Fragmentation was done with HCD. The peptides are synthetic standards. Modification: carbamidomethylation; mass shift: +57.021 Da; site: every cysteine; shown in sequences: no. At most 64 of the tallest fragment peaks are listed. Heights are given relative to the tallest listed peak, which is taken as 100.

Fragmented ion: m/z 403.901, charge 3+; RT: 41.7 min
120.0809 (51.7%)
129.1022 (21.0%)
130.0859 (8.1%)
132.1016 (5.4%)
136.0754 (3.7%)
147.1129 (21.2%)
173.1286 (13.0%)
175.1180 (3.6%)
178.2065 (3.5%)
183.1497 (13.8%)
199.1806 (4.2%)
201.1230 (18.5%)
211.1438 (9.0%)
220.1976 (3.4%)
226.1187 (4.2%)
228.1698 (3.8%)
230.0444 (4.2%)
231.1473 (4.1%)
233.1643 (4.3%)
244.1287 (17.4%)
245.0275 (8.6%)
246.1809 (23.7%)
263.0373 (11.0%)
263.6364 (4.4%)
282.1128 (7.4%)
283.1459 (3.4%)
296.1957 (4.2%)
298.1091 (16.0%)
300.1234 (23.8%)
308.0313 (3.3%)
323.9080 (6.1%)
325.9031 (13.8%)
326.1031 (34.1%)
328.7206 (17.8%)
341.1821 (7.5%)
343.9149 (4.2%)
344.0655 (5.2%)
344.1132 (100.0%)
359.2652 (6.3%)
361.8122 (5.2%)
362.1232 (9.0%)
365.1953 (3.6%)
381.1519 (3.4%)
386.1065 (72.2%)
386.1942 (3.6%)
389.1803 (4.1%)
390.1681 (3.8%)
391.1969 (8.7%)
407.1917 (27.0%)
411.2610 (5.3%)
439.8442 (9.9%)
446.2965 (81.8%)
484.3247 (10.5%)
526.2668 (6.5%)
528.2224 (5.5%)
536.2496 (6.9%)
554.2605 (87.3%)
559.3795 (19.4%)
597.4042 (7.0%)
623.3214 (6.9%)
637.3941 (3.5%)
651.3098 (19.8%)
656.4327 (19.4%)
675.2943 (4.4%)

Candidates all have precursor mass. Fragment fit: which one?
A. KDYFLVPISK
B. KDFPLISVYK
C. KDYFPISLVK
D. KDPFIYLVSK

Best fit: C
Matches (b and y ions) = 6 for A, 3 for B, 11 for C and 4 for D.

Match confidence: 99%
Ion assignments:
* 147.11 = y1
* 246.18 = y2
* 359.27 = y3
* 446.30 = y4
* 559.38 = y5
* 656.43 = y6
* 328.72 = y6²⁺
* 244.13 = b2
* 407.19 = b3
* 554.26 = b4
* 651.31 = b5
* 129.10 = y1-H2O
* 130.09 = y1-NH3
* 228.17 = y2-H2O
* 226.12 = b2-H2O
* 389.18 = b3-H2O
* 390.17 = b3-NH3
* 536.25 = b4-H2O
* 526.27 = a4
* 623.32 = a5
* 173.13 = int(IS-CO)
* 183.15 = int(PI-CO)
* 201.12 = int(IS)
* 211.14 = int(PI)
* 411.26 = int(PISL)
* 120.08 = imm(F)
* 136.08 = imm(Y)